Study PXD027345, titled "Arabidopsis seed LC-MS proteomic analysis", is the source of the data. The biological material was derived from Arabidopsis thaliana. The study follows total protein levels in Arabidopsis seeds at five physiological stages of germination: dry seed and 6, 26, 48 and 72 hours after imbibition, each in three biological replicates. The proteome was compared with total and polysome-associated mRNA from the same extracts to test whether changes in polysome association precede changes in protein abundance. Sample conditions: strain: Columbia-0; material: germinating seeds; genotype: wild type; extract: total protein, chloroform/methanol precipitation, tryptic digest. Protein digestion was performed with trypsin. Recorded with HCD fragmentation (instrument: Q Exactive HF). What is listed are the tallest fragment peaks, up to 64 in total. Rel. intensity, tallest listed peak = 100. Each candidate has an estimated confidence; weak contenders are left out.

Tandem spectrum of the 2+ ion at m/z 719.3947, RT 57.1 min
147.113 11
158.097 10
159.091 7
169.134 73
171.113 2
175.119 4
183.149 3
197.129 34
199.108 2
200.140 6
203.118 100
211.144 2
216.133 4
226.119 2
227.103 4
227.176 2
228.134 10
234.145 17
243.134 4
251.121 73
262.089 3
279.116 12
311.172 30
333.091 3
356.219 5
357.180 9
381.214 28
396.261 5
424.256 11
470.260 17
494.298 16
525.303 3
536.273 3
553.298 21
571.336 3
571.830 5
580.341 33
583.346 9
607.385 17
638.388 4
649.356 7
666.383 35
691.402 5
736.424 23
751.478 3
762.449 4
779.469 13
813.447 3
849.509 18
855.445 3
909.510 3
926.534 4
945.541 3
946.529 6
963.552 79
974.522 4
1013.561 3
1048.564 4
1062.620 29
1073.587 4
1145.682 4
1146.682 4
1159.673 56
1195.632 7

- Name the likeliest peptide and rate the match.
  FMPVNLELIFSK (0.99)

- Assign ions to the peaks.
  m/z 963.552: y8
m/z 169.134: internal-PV-CO
m/z 251.121: a2
m/z 1159.673: y10
m/z 666.383: internal-PVNLEL
m/z 197.129: internal-PV
m/z 580.341: y10²⁺
m/z 311.172: internal-PVN
m/z 1062.620: y9
m/z 381.214: y3
m/z 736.424: y6
m/z 553.298: internal-PVNLE
m/z 849.509: y7
m/z 234.145: y2
m/z 607.385: y5
m/z 470.260: internal-NLEL
m/z 494.298: y4
m/z 279.116: b2
m/z 424.256: internal-PVNL
m/z 147.113: y1
m/z 228.134: internal-NL
m/z 357.180: internal-NLE
m/z 200.140: internal-NL-CO
m/z 946.529: y8-NH3
m/z 356.219: internal-LEL
m/z 571.830: y10-NH3²⁺
m/z 243.134: internal-LE
m/z 216.133: y2-H2O
m/z 945.541: y8-H2O
m/z 571.336: y10-H2O²⁺
m/z 227.176: internal-LI

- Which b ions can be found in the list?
  b2.

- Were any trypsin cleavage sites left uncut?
  None were missed.

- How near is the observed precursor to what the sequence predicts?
  The m/z should be 719.3942 in theory, so the error is +0.8 ppm.

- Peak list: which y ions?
  y1, y2, y3, y4, y5, y6, y7, y8, y9 and y10.